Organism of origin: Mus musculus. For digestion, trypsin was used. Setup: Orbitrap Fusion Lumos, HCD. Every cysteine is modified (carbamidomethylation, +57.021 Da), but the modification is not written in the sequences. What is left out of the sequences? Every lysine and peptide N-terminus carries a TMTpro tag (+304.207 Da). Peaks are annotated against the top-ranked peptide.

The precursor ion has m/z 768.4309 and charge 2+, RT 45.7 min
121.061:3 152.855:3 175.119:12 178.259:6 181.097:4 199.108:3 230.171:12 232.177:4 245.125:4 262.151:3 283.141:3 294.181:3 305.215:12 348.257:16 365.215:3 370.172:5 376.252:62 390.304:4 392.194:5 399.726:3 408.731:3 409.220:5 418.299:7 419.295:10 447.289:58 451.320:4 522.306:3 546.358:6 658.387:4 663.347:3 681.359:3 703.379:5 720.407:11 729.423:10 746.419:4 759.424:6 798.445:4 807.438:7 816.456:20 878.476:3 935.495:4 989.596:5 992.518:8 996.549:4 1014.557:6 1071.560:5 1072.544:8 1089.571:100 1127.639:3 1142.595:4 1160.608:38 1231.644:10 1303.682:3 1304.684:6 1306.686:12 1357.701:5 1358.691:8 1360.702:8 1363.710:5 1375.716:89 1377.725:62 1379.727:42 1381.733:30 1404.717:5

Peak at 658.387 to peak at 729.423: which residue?
With a residue mass of 71.037, alanine (A) matches the gap of 71.036.

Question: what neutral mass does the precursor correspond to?
From (m/z − 1.00728) × 2 we get 1534.847 Da.

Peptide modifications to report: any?
No modification to report.

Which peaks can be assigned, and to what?
175.119: y1 +R, 262.151: y2 +S, 409.220: y3 +F, 522.306: y4 +I, 720.407: y6 +PT, 807.438: y7 +S, 878.476: y8 +A, 935.495: y9 +G, 992.518: y10 +G, 1089.571: y11 +P, 1160.608: y12 +A, 376.252: b1 +A, 447.289: b2 +A, 658.387: b5 +PGG, 729.423: b6 +A, 816.456: b7 +S, 1014.557: b9 +PT, 1127.639: b10 +I, 245.125: y2-NH3, 392.194: y3-NH3, 703.379: y6-NH3, 1071.560: y11-H2O, 1072.544: y11-NH3, 1142.595: y12-H2O, 798.445: b7-H2O, 996.549: b9-H2O, 348.257: a1, 419.295: a2, 759.424: precursor-H2O 2+, 181.097: int. PT-H2O, 199.108: int. PT, 283.141: int. APGG, 370.172: int. PGGAS, 305.215: cleaved tag

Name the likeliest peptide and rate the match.
AAPGGASPTIFSR - very strong

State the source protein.
Adenosine 5'-monophosphoramidase HINT2 (Hint2, Q9D0S9), residues 46 to 58.

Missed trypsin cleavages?
Count: 0.

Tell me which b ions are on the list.
b1, b2, b5, b6, b7, b9 and b10.

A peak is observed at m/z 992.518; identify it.
At m/z 992.518: y10, corresponding to the last 10 residues (GGASPTIFSR), charge 1+.